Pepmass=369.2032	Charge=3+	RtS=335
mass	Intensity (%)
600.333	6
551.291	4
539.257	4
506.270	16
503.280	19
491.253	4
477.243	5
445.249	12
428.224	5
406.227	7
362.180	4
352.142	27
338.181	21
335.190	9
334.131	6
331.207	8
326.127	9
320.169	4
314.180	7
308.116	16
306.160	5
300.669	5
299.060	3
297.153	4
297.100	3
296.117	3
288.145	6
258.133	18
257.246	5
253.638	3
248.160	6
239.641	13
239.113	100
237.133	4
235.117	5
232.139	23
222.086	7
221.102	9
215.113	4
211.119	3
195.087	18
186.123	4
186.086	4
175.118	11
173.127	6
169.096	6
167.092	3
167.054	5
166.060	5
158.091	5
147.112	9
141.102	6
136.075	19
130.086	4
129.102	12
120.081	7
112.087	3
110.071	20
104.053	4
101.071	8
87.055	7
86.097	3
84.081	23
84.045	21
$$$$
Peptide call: TVHPAPPASTK - 70% or THVPAPPASTK - 30%
The peaks leave doubt about the order of one residue pair.
Precursor neutral mass: 1104.588 Da
What each peak is, assuming the first: 147.112 y1+, 248.160 y2+, 335.190 y3+, 406.227 y4+, 503.280 y5+, 600.333 y6+, 300.669 y6++, 338.181 b3+, 506.270 b5+, 253.638 b5++, 129.102 y1-H2O+, 130.086 y1-NH3+, 320.169 b3-H2O+, 173.127 a2+, 84.081 Imm-K-NH3, 110.071 Imm-H

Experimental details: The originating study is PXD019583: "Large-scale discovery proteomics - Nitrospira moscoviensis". Sample origin: Nitrospira moscoviensis. Sample conditions: run type: fraction series; strain: M-1; genome: NZ_CP011801.1; material: cells; medium: NOB mineral salts medium with nitrite; setting: membrane bioreactor, steady state; extract: soluble protein fraction, high pH reversed-phase fractionated; fraction: high pH fraction 3. Digest: trypsin. The peptides were measured on Q Exactive.